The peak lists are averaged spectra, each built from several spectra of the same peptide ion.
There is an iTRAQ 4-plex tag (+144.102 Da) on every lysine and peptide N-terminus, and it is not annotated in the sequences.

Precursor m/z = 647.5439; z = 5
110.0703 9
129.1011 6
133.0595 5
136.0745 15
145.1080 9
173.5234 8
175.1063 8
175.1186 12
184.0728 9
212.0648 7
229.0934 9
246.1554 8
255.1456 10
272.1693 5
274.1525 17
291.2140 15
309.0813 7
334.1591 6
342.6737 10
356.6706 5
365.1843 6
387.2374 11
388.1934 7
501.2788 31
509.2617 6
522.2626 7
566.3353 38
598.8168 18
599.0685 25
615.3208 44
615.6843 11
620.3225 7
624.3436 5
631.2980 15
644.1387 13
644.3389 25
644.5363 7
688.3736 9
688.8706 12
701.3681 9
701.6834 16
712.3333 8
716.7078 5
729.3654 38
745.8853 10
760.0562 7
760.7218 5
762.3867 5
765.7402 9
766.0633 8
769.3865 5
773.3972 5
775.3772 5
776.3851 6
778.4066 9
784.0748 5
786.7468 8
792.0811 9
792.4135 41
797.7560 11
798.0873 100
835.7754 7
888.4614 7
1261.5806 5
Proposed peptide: EINNNLPFNKRDDEDIILNRSYPR (confidence 99%)
Elemental formula: C135[13C]6H225N41[15N]2O44; Calculated mass: 3232.6833 Da; Explained intensity: 68%; Backbone bonds with an ion: 15 of 23
Peak assignments: 136.0745: immonium Y, 145.1080: cleaved tag, 175.1186: y1, 229.0934: int. NN, 246.1554: a1, 255.1456: y2-17, 272.1693: y2, 274.1525: b1, 387.2374: b2, 388.1934: y6-17^2, 501.2788: b3, 522.2626: y4, 566.3353: y9^2, 615.3208: b4, 620.3225: b13^3, 644.1387: precursor-17^5, 644.3389: precursor-17^5+i, 644.5363: precursor-17^5+2i, 688.3736: y11^2, 688.8706: y11^2+i, 701.3681: a5, 701.6834: b15^3, 712.3333: b5-17, 716.7078: y16^3, 729.3654: b5, 745.8853: y12^2, 765.7402: y17^3, 766.0633: y17^3+i, 775.3772: y6-17, 792.4135: y6, 798.0873: y18^3, 835.7754: y19^3, 888.4614: y7-17

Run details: This one is from Plasmodium falciparum. Tandem mass spectra were obtained by HCD.